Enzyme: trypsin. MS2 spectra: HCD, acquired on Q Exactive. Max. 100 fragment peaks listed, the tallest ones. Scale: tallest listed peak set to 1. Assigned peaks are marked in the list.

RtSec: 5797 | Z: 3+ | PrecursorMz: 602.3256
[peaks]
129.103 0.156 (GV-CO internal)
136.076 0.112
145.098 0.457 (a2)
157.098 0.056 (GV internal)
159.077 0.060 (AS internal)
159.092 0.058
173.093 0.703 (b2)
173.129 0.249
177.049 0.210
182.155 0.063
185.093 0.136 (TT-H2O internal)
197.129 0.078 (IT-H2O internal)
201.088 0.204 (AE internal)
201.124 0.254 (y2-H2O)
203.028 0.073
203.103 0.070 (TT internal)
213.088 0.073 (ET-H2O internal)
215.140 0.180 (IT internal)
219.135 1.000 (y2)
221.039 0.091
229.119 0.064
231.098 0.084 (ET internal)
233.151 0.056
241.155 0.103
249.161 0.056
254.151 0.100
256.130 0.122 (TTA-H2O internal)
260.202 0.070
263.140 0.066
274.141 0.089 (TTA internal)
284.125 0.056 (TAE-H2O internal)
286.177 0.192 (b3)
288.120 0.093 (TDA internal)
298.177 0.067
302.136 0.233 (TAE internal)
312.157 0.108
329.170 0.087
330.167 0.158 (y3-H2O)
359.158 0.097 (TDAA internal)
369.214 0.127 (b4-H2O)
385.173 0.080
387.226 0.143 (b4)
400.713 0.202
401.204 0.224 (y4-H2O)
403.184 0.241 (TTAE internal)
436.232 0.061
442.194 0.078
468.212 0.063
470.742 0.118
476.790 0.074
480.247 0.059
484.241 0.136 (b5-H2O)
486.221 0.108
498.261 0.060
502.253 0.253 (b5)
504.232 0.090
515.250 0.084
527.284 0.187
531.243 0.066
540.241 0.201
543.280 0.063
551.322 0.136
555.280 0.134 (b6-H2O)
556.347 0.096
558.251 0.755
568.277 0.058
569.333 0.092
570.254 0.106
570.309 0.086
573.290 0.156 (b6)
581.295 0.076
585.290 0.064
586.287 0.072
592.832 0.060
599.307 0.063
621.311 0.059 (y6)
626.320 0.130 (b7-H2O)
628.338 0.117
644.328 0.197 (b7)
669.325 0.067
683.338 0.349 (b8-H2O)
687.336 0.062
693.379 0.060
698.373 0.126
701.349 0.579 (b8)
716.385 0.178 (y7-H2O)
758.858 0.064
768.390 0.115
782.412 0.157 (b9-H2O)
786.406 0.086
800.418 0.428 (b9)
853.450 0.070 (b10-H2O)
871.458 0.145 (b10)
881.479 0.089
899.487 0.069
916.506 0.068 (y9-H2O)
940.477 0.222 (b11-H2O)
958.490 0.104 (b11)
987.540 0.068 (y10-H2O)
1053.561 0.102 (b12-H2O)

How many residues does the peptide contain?
19 amino acid residues.

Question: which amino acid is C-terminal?
It is valine (V).

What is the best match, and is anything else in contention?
{"TAITDAAGVASLLTTAETV": 0.99}

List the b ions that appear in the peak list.
b2, b3, b4, b5, b6, b7, b8, b9, b10 and b11.

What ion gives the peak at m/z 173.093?
The ion at m/z 173.093 is b2, corresponding to the first 2 residues (TA), charge 1+.